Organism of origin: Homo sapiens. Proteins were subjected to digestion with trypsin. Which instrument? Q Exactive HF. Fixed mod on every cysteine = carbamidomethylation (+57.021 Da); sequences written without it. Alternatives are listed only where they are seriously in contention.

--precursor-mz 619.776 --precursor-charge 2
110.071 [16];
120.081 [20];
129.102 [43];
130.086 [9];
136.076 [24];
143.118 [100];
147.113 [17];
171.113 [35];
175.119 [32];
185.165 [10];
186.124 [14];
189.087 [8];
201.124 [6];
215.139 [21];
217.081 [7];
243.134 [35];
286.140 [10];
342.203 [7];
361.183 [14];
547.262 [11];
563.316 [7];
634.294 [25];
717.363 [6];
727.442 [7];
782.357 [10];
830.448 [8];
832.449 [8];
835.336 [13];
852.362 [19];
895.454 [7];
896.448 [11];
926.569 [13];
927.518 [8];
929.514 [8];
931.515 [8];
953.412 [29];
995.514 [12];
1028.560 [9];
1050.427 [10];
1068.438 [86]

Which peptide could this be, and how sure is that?
AVDTW(diox)SWGER
Estimated probability: 90%

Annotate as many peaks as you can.
- y1, 175.119
- y3, 361.183
- y4, 547.262
- y5, 634.294
- y6, 852.362
- y7, 953.412
- y8, 1068.438
- b2, 171.113
- b3, 286.140
- y6-NH3, 835.336
- y8-H2O, 1050.427
- a2, 143.118
- internal-DT-CO, 189.087
- internal-DT, 217.081

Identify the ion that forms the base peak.
The ion observed at m/z 143.118 is a2. It represents the first 2 residues (AV), charge 1+, minus CO.